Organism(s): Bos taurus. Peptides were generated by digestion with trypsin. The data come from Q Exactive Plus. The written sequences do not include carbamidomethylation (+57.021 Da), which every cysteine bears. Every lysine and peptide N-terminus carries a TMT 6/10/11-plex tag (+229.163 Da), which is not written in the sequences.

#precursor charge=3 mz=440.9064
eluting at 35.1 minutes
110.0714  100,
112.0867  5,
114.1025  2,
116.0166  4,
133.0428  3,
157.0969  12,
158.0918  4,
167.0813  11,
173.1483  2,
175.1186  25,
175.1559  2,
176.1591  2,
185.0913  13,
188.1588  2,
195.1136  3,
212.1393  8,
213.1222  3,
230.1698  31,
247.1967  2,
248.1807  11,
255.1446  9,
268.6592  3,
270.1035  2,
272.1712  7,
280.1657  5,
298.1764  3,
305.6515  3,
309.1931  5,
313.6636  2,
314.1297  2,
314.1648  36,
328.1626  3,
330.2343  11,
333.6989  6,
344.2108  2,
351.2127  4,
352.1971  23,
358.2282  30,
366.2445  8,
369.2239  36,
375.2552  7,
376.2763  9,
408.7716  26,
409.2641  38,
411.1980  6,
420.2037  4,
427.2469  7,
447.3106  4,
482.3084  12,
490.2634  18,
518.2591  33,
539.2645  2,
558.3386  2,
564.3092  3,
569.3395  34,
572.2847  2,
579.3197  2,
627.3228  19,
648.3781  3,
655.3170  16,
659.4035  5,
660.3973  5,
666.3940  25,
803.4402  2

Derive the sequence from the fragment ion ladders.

With a charge of 3+, the precursor at m/z 440.9064 amounts to 1319.697 Da as a neutral molecule.

y ladder, starting at 19.018 for water plus a proton, read from the C-terminus:
y1 175.1186: +156.1008 = R
y2 272.1712: +97.0526 = P
y3 369.2239: +97.0527 = P
y4 482.3084: +113.0845 = L/I
y5 569.3395: +87.0311 = S
y6 666.3940: +97.0545 = P
Last y ion to whole peptide (MH+): 654.31 = a gap, not read here

From a start of one proton (1.007), the b ions read from the N-terminal end:
b1 358.2282: +357.2209 = Q with the terminal +229.16
b2 518.2591: +160.0309 = C(+57.02)
b3 655.3170: +137.0579 = H

Spectrum assigned to QCHPSLPPR (calc. 1319.697 Da). The steps do not tell L from I, so the letters chosen there are not shown by the ladders.

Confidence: very strong
Assigned peaks: imm. H = 110.07, imm. R-NH3 = 112.09, imm. C(cam) = 133.04, PS-CO internal = 157.10, y1-NH3 = 158.09, PS-H2O internal = 167.08, y1 = 175.12, PS internal = 185.09, PP internal = 195.11, intact tag = 230.17, y2-NH3 = 255.14, y2 = 272.17, PSL-H2O internal = 280.17, PSL internal = 298.18, b3(2+) = 328.16, a1 = 330.23, y6(2+) = 333.70, y3-H2O = 351.21, y3-NH3 = 352.20, b1 = 358.23, y3 = 369.22, b5-H2O(2+) = 411.20, b5(2+) = 420.20, y4 = 482.31, a2 = 490.26, b2 = 518.26, y5 = 569.34, a3 = 627.32, y6-H2O = 648.38, b3 = 655.32, y6 = 666.39